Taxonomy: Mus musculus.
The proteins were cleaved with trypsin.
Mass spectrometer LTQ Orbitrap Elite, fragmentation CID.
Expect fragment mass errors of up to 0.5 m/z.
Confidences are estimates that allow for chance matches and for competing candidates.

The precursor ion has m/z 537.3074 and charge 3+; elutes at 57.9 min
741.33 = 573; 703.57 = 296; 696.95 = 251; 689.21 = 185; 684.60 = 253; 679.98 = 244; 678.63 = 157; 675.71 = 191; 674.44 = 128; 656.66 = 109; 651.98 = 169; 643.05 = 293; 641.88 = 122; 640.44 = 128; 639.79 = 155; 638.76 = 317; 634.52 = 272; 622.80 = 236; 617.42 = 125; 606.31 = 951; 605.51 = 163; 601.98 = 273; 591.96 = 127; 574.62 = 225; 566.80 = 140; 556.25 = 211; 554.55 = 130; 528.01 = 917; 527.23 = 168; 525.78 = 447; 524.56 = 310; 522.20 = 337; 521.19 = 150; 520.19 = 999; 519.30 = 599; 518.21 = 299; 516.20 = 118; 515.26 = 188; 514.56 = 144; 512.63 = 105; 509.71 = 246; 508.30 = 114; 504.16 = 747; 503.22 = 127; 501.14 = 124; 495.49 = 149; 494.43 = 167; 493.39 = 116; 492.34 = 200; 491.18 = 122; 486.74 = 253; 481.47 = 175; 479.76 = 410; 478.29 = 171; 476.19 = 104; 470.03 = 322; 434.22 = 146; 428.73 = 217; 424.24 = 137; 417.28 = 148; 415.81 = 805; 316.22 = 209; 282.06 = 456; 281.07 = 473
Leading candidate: (+57.02)-HLGLPVFNTVKEAK
Estimated probability: 30%
Runners-up: H(+57.02)LGLPVFNTVKEAK 5%; none of these 65%
Neutral mass: 1608.900 Da
Peak labels for the first candidate: b4 = 478.29 | y10^2 = 566.80 | y12^2 = 651.98 | b6 = 674.44 | b12^2 = 696.95